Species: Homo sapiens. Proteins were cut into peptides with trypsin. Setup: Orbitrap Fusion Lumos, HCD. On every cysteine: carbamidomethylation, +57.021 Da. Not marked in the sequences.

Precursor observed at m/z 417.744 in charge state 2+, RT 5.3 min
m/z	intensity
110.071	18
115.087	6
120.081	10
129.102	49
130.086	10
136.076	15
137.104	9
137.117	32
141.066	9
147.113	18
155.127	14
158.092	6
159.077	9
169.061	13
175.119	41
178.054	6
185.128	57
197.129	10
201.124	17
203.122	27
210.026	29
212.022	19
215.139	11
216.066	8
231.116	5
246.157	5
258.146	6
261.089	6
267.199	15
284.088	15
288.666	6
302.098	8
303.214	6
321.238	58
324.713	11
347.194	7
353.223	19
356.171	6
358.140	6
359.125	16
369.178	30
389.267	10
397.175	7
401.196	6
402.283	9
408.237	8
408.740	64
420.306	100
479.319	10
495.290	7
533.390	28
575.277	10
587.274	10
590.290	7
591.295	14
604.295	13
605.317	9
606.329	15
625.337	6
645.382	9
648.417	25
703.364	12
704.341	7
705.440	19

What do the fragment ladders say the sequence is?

The precursor has m/z 417.744 and charge 2+, which gives a neutral mass of 833.473 Da.

The y ladder begins at 19.018 (water plus a proton) and is read from the C-terminus:
y1 185.128: +166.110 = R(+10.01)
y2 321.238: +136.110 = K(+8.01)
y3 420.306: +99.068 = V
y4 533.390: +113.084 = L/I
y5 648.417: +115.027 = D
y6 705.440: +57.023 = G
The gap from the last y ion to the whole peptide (MH+) is 129.04, which corresponds to E

The match is the peptide EGDIVK[+8.0142]R[+10.0083]. Its calculated mass is 833.473 Da. The mass differences alone cannot distinguish L from I.

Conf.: 99%
Annotation: a2 159.077, b2-H2O 169.061, y1 185.128, y4++ 267.199, b3-H2O 284.088, b3 302.098, y2 321.238, y5++ 324.713, y6++ 353.223, b4-H2O 397.175, precursor-H2O++ 408.740, y3 420.306, y4 533.390, y5 648.417, y6 705.440